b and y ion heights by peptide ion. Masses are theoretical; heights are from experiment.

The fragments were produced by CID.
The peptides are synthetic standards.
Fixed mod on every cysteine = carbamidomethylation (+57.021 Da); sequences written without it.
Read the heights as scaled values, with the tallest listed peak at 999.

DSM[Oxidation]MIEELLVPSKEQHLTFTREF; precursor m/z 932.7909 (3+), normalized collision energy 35
295.13 9 y2
350.10 7 b3
350.18 7 y5^2
451.23 17 y3
457.24 6 y7^2
481.14 41 b4
525.77 15 y8^2
552.28 22 y4
589.80 12 y9^2
594.23 38 b5
654.32 25 y10^2
699.35 46 y5
718.37 33 y11^2
723.27 18 b6
745.37 31 b13^2
761.89 39 y12^2
800.39 157 y6
809.89 20 b14^2
810.41 999 y13^2
852.31 83 b7
859.95 393 y14^2
913.48 105 y7
916.49 180 y15^2
942.45 25 b16^2
965.40 70 b8
973.03 161 y16^2
998.99 44 b17^2
1037.55 142 y17^2
1049.51 27 b18^2
1050.54 51 y8
1078.48 79 b9
1102.07 336 y18^2
1158.62 194 y19^2
1173.57 20 b20^2
1177.55 60 b10
1178.60 42 y9
1251.62 15 b21^2
1274.60 4 b11
1297.65 14 y21^2
1307.64 29 y10
1316.14 9 b22^2
1361.63 2 b12
1435.73 7 y11
1489.73 15 b13
1522.76 6 y12
1618.77 8 b14
1619.82 38 y13
1718.89 4 y14
1746.83 6 b15

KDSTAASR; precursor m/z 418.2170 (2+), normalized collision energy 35
175.12 57 y1
244.13 46 b2
253.14 12 y5^2
333.19 51 y3
404.23 114 y4
432.21 8 b4
503.25 13 b5
505.27 132 y5
574.28 55 b6
592.30 296 y6
707.33 999 y7

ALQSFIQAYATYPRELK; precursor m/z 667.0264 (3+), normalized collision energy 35
185.13 1 b2
195.12 1 y3^2
260.20 13 y2
273.17 1 y4^2
313.19 62 b3
321.70 2 y5^2
389.24 1 y3
400.22 23 b4
403.23 13 y6^2
453.76 11 y7^2
489.27 21 y8^2
545.34 4 y4
547.29 83 b5
570.81 15 y9^2
606.32 244 y10^2
642.39 29 y5
660.37 18 b6
670.35 10 y11^2
726.90 584 y12^2
788.43 7 b7
800.43 188 y13^2
805.46 6 y6
805.92 6 b14^2
843.95 882 y14^2
859.47 6 b8
870.44 14 b15^2
906.50 4 y7
907.98 999 y15^2
926.98 1 b16^2
964.52 4 y16^2
977.54 8 y8
1022.53 10 b9
1140.60 4 y9
1194.62 7 b11
1211.64 2 y10
1339.70 4 y11
1357.68 2 b12

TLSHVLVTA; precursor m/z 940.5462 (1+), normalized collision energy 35
302.17 8 b3
439.23 50 b4
502.32 10 y5
538.30 260 b5
639.38 26 y6
651.38 322 b6
726.41 46 y7
750.45 999 b7
839.50 5 y8
851.50 411 b8

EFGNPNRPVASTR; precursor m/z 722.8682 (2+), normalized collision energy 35
276.17 9 y2
277.12 6 b2
334.14 10 b3
363.20 30 y3
393.73 8 y7^2
408.19 2 b7^2
434.24 37 y4
448.18 11 b4
450.75 3 y8^2
456.72 2 b8^2
499.28 89 y9^2
506.25 3 b9^2
533.30 16 y5
541.77 6 b10^2
545.24 5 b5
556.30 22 y10^2
584.81 57 y11^2
585.29 57 b11^2
630.36 280 y6
658.35 999 y12^2
786.46 5 y7
815.38 79 b7
900.50 4 y8
912.43 6 b8
997.55 10 y9
1011.50 35 b9
1082.54 33 b10
1111.60 1 y10
1168.62 4 y11
1169.57 23 b11
1270.62 63 b12
1315.69 1 y12

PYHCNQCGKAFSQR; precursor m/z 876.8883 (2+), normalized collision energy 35
261.12 7 b2
303.18 24 y2
390.21 141 y3
397.22 4 y7^2
398.18 85 b3
477.23 3 y8^2
480.68 2 b7^2
509.19 4 b8^2
537.28 171 y4
541.26 12 y9^2
558.21 50 b4
573.23 7 b9^2
598.29 13 y10^2
608.32 315 y5
672.26 90 b5
678.30 133 y11^2
736.41 56 y6
746.83 999 y12^2
793.43 207 y7
800.31 95 b6
828.36 181 y13^2
953.46 241 y8
960.35 77 b7
1017.37 41 b8
1081.52 149 y9
1145.46 193 b9
1195.56 186 y10
1216.50 63 b10
1355.59 299 y11
1363.57 127 b11
1450.60 20 b12
1492.65 39 y12
1578.66 47 b13

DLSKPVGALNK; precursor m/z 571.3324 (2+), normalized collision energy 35
229.12 49 b2
251.65 1 y5^2
261.16 39 y2
271.15 4 b5^2
316.15 46 b3
320.69 1 b6^2
349.71 15 y7^2
374.24 39 y3
384.72 1 b8^2
413.76 59 y8^2
441.26 2 b9^2
444.25 13 b4
445.28 13 y4
457.28 132 y9^2
498.28 3 b10^2
502.30 67 y5
513.82 275 y10^2
541.30 11 b5
601.37 20 y6
640.37 25 b6
698.42 999 y7
768.43 51 b8
826.51 72 y8
881.51 68 b9
913.55 130 y9
995.55 50 b10

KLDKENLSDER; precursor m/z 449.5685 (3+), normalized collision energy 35
175.12 52 y1
179.11 1 b3^2
242.19 9 b2
243.16 2 b4^2
253.61 4 y4^2
304.16 907 y2
307.68 4 b5^2
310.16 8 y5^2
357.21 30 b3
364.70 4 b6^2
367.18 2 y6^2
419.19 39 y3
421.24 42 b7^2
431.70 10 y7^2
464.76 8 b8^2
485.31 16 b4
495.75 58 y8^2
506.22 215 y4
522.27 999 b9^2
553.26 200 y9^2
586.79 20 b10^2
609.80 596 y10^2
614.35 15 b5
619.30 28 y5
728.39 3 b6
733.35 17 y6
841.48 1 b7
862.39 11 y7
990.49 1 y8
1043.54 1 b9
1105.51 1 y9
1172.58 1 b10

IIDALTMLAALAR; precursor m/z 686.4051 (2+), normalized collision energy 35
227.18 62 b2
246.16 233 y2
342.20 59 b3
359.24 350 y3
373.22 73 y7^2
413.24 323 b4
423.75 18 y8^2
430.28 999 y4
480.29 75 y9^2
501.31 596 y5
526.32 278 b5
573.32 295 y11^2
614.40 485 y6
627.37 116 b6
745.44 337 y7
758.41 205 b7
846.49 741 y8
871.50 233 b8
942.53 512 b9
959.57 274 y9
1013.57 346 b10
1030.61 103 y10
1126.65 255 b11
1145.63 433 y11
1197.69 270 b12

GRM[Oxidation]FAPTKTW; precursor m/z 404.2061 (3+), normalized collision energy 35
181.09 1 b3^2
205.10 17 y1
214.13 3 b2
217.62 1 y3^2
254.62 4 b4^2
268.15 3 y4^2
290.14 999 b5^2
306.14 1 y2
316.67 304 y5^2
338.67 22 b6^2
352.19 7 y6^2
361.17 20 b3
389.19 12 b7^2
434.24 3 y3
453.24 1 b8^2
499.24 1 y8^2
503.76 11 b9^2
508.23 12 b4
535.29 12 y4
577.29 2 y9^2
579.27 112 b5
632.34 572 y5
676.32 1 b6
703.38 1 y6
777.37 1 b7

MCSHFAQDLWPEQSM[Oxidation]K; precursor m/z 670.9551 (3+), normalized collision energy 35
191.09 1 y3^2
255.12 3 y4^2
292.08 2 b2
294.15 6 y2
332.12 1 b5^2
368.17 292 y6^2
379.11 8 b3
381.18 16 y3
431.67 13 b7^2
461.21 149 y7^2
489.18 43 b8^2
509.24 15 y4
516.17 4 b4
517.75 6 y8^2
545.73 87 b9^2
575.27 53 y9^2
638.77 999 b10^2
639.30 999 y10^2
687.29 22 b11^2
735.33 804 y6
748.35 8 y12^2
751.81 12 b12^2
815.84 16 b13^2
859.36 8 b14^2
860.39 26 y14^2
862.33 11 b7
921.41 129 y7
977.36 21 b8
1034.50 5 y8
1090.44 119 b9
1149.52 8 y9
1276.52 104 b10
1277.58 63 y10

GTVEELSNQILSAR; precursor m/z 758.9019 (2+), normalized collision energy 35
246.16 59 y2
258.14 4 b3
333.19 424 y3
387.19 41 b4
401.23 13 y7^2
446.27 373 y4
501.29 24 y9^2
516.23 102 b5
559.36 284 y5
629.31 285 b6
630.33 150 y11^2
679.87 220 y12^2
687.41 184 y6
716.35 491 b7
730.39 184 y13^2
801.46 930 y7
830.39 58 b8
888.49 999 y8
958.45 156 b9
1001.57 501 y9
1071.53 245 b10
1130.62 253 y10
1184.62 484 b11
1259.66 62 y11
1271.65 95 b12
1342.68 96 b13

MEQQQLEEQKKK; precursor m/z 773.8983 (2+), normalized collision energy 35
261.09 104 b2
275.21 210 y2
389.15 235 b3
403.30 124 y3
517.21 215 b4
531.36 314 y4
579.83 94 y9^2
643.86 999 y10^2
645.27 335 b5
660.40 663 y5
700.85 342 b11^2
708.38 358 y11^2
758.35 335 b6
789.45 498 y6
887.39 321 b7
902.53 717 y7
1016.44 315 b8
1030.59 552 y8
1144.49 305 b9
1158.65 439 y9
1272.59 219 b10
1286.71 143 y10
1400.68 291 b11
1415.75 13 y11